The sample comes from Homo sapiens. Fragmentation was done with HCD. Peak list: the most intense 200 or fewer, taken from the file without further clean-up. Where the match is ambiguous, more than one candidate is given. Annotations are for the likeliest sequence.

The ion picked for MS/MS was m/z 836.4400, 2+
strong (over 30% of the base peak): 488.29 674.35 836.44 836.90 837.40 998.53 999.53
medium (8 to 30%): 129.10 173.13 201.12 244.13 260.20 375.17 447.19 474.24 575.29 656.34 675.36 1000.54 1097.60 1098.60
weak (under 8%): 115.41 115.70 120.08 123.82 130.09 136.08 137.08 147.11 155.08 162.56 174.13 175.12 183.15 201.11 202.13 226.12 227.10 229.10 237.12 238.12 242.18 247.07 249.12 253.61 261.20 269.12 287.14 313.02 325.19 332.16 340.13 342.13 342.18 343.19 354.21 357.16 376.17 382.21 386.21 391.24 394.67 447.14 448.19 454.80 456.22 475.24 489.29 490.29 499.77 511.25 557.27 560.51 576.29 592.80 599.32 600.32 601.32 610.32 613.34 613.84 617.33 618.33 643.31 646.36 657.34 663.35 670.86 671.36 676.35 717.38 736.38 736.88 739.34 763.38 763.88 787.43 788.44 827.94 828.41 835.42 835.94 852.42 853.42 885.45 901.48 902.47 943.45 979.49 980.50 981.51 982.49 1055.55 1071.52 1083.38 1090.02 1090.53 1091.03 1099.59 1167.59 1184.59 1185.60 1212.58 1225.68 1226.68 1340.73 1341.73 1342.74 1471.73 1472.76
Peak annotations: y1-H2O = 129.10; y1-NH3 = 130.09; y1 = 147.11; a2 = 173.13; a2+i = 174.13; internal PM-CO = 201.11; b2 = 201.12; b2+i = 202.13; internal EP = 227.10; internal PM = 229.10; y2-H2O = 242.18; internal DK = 244.13; internal MD = 247.07; y2 = 260.20; y2+i = 261.20; internal PNG = 269.12; b3 = 332.16; internal PML = 342.18; internal DKV = 343.19; internal MDK = 375.17; internal MDK+i = 376.17; internal PNGI = 382.21; b7(2+) = 386.21; y3 = 391.24; b4 = 447.19; b4+i = 448.19; internal MDKV = 474.24; y4 = 488.29; y4+i = 489.29; y9(2+) = 499.77; internal PNGIE = 511.25; b5-H2O = 557.27; b5 = 575.29; b5+i = 576.29; b11(2+) = 592.80; y5-H2O = 599.32; y5-H2O+i = 600.32; y11(2+) = 613.34; y11(2+)+i = 613.84; y5 = 617.33; a6 = 646.36; b6-H2O = 656.34; b6-H2O+i = 657.34; y12(2+) = 670.86; b6 = 674.35; b6+i = 675.36; b6+2i = 676.35; y13(2+) = 736.38; y13(2+)+i = 736.88; b14(2+) = 763.38; y7 = 787.43; y7+i = 788.44; p-NH3(2+) = 827.94; p(2+) = 836.44; b8 = 885.45; y8 = 901.48; y9-H2O = 980.50; y9-NH3 = 981.51; y9 = 998.53; y9+i = 999.53; y9+2i = 1000.54; b10 = 1055.55; y10 = 1097.60; y10+i = 1098.60; b11-NH3 = 1167.59; b11 = 1184.59; b11+i = 1185.60; y11 = 1225.68; y11+i = 1226.68; y12 = 1340.73; y12+i = 1341.73; y12+2i = 1342.74; y13 = 1471.73
Proposed sequence: SLMDKVPNGIEPMLK
Confidence: 0.99
Not ruled out: -
Molecular formula: C73H126N18O22S2
Monoisotopic mass: 1670.8735 Da
Error: -4.8 ppm
Matched intensity: 79%
Source protein: Cullin-5 (CUL5, Q93034)
Organism: Homo sapiens
Observed mass: 1670.865 Da
Residues whose order the peaks leave open: S1-L2, G9-I10